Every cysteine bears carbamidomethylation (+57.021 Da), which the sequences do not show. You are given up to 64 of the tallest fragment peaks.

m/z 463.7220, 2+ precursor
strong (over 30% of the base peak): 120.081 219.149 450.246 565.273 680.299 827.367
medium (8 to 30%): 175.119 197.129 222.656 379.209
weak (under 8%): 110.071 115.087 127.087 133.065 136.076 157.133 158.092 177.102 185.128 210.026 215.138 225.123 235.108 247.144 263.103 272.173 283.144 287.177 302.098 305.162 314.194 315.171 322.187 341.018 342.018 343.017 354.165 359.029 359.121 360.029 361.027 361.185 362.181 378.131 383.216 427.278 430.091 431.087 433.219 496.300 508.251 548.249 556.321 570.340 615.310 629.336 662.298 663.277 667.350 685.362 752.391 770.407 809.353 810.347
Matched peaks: y1 +R 175.119, y2 +F 322.187, y3 +G 379.209, y4 +A 450.246, y5 +D 565.273, y6 +D 680.299, y7 +F 827.367, b2 +VF 247.144, y1-NH3 158.092, y2-NH3 305.162, y3-NH3 362.181, y4-NH3 433.219, y5-NH3 548.249, y6-NH3 663.277, y7-H2O 809.353, y7-NH3 810.347, a2 219.149, int. FD-CO 235.108, int. FD 263.103, int. DDA 302.098, int. DDAG 359.121, int. FDD 378.131, immonium F 120.081
Best hit: VFDDAGFR
Chance of being right: 99%
Modified residues: none
Elemental formula: C42H59N11O13
Calculated mass: 925.4294 Da
Precursor mass error: +0.1 ppm
Intensity explained: 77%
Cleavages seen: 7 of 7
Order taken from the database: none

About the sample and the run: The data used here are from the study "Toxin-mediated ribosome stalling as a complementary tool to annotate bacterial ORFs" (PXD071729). Sample source (organism): Mycobacterium tuberculosis H37Rv. Proteins were digested with trypsin. Run on Orbitrap Eclipse.